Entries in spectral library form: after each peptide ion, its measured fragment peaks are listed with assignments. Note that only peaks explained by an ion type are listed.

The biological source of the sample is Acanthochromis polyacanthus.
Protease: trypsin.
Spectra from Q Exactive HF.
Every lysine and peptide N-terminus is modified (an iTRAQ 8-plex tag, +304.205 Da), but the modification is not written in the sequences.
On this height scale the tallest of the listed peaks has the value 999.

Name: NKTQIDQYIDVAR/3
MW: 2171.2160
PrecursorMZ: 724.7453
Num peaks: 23
101.071 55 immonium Q
112.087 63 immonium R-NH3
136.076 167 immonium Y
158.092 47 y1-NH3
175.119 808 y1
229.128 48 y2-NH3
246.155 81 y2
305.210 207 tag ion
345.224 999 y3
419.252 296 b1
426.278 45 b2^2+
443.221 42 y4-NH3
460.248 129 y4
540.829 76 b4^2+
573.334 175 y5
654.883 62 b6^2+
736.395 152 y6
847.430 77 y7-NH3
864.454 396 y7
979.480 289 y8
1092.562 205 y9
1220.616 79 y10
1321.663 156 y11
How sure: confident

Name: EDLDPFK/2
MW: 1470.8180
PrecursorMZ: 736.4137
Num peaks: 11
305.209 254 tag ion
434.252 363 b1
451.318 413 y1
549.277 540 b2
598.387 50 y2
662.361 120 b3
695.434 785 y3
759.380 67 b4-H2O
777.390 999 b4
923.541 43 y5
1021.514 46 b6
How sure: confident